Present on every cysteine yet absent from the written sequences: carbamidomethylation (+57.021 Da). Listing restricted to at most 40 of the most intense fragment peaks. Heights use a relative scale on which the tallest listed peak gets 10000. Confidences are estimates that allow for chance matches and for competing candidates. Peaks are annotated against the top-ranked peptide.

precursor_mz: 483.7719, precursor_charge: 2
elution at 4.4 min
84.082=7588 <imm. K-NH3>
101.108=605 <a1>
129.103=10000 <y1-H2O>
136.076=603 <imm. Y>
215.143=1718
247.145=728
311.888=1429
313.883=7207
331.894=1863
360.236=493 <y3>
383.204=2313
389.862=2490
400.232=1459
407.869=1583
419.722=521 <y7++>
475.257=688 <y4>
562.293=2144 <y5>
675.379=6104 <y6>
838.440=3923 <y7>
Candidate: KYISDRGK [0.99]
Bonds covered: 5 of 7 | Protein: Small ribosomal subunit protein bS18B (rpsR2, Q0RAR6) | Precursor neutral mass: 965.529 Da

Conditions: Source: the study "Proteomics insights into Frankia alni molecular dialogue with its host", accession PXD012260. The sample was prepared from Frankia alni ACN14a. Experimental condition: strain: ACN14a. Cleavage enzyme: trypsin. MS instrument: Q Exactive.